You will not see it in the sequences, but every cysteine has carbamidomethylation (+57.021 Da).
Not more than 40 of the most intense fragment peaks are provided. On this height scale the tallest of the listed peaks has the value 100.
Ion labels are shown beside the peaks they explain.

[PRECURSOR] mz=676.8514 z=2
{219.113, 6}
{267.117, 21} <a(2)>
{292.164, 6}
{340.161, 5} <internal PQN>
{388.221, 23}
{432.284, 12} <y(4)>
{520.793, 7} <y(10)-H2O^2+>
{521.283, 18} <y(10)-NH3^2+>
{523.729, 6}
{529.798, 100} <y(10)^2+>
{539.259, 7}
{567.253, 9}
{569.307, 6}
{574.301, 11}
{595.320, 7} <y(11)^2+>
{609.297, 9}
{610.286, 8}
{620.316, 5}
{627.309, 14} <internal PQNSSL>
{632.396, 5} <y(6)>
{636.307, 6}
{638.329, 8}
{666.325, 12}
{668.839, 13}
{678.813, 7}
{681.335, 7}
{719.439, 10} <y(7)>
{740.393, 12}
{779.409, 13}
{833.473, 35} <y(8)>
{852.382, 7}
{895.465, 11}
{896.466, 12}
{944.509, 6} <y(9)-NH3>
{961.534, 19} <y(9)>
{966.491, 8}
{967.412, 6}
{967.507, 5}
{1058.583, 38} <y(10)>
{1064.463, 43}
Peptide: YMPQNSSLIATK (0.99)
Elemental formula: C59H97N15O19S | Monoisotopic mass: 1351.6806 Da | Measured neutral mass: 1351.688 Da

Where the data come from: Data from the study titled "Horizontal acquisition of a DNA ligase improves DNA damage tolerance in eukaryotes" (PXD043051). The biological material was derived from Adineta vaga. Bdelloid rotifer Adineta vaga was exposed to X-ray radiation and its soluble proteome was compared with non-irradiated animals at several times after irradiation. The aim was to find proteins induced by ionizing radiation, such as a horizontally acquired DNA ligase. Sample conditions: material: whole animal soluble protein extract. Proteolytic enzyme: trypsin. The instrument was timsTOF Pro.